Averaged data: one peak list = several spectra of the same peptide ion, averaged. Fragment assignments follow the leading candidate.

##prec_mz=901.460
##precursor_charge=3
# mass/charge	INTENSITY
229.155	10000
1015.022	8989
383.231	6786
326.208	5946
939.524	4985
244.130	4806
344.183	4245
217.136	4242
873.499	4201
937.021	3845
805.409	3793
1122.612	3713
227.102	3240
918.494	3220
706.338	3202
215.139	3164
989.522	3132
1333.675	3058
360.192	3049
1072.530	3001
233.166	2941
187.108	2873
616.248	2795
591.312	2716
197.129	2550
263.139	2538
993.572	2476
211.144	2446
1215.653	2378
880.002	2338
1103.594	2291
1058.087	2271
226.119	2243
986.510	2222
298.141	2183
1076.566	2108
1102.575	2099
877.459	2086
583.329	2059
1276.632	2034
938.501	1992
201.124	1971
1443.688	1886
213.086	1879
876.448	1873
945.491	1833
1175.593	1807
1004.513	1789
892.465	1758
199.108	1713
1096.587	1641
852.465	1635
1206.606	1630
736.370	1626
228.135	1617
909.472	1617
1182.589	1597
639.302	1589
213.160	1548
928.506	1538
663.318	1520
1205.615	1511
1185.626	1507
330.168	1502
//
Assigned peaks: 591.312: y5; 706.338: y6; 805.409: y7; 918.494: y8; 989.522: y9; 1076.566: y10; 1205.615: y11; 1276.632: y12; 1333.675: y13; 986.510: y18^2; 1215.653: b11-NH3; 1206.606: y11+i
Plausible peptides:
1) LCIQCGLFLLQHGAESALVDELSSR	90%
Modified residues: none | Formula: C117H192N32O37S2 | Calculated mass: 2701.3568 Da | From protein: Probable succinate transporter subunit YjjP (yjjP, P0ADD5) | Residues: 12-36 | Organism: Escherichia coli | Residues whose order the peaks leave open: L1-L7, F8-H12, E21-R25

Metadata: Sample from Escherichia coli. Precursor fragmentation: HCD.